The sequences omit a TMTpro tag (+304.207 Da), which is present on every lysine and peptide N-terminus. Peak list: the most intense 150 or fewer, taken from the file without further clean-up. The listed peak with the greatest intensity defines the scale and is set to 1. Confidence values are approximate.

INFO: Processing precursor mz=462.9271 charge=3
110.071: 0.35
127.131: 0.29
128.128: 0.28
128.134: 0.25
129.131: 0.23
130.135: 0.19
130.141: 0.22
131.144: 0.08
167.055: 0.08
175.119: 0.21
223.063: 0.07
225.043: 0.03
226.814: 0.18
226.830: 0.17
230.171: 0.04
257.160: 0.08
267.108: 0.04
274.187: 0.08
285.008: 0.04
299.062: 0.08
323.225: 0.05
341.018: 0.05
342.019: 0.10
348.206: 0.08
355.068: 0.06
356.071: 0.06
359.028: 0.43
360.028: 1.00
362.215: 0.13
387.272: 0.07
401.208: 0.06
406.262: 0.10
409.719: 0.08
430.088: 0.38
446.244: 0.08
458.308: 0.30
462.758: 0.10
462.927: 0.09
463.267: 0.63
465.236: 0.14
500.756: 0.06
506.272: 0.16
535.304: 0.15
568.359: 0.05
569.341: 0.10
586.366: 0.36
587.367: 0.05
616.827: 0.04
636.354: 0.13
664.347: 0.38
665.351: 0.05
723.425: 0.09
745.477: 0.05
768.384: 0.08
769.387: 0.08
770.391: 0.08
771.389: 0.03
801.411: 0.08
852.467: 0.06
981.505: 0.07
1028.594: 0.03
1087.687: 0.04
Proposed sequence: TEEHQAIVR (high)
Mods: only the fixed ones
Chemical formula: C53[13C]7H100N16[15N]2O19
Observed mass: 1385.759 Da
Specificity: one end was not made by the enzyme
Order not shown by the fragments: none
Ion assignments:
664.347  b3
586.366  y5
110.071  Imm-H
458.308  y4
127.131  tag reporter
128.128  tag reporter
128.134  tag reporter
129.131  tag reporter
130.141  tag reporter
175.119  y1
130.135  tag reporter
535.304  b2
465.236  b5^2
362.215  y6^2
636.354  a3
406.262  b1
569.341  y5-NH3
723.425  y6
462.927  prec^3
274.187  y2
131.144  tag reporter
801.411  b4
257.160  y2-NH3
387.272  y3
981.505  y8
500.756  b6^2
401.208  b4^2
852.467  y7
587.367  y5 isotope
665.351  b3 isotope
267.108  int. EH

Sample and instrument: Proteins were subjected to digestion with trypsin. Spectra were acquired on Orbitrap Fusion Lumos.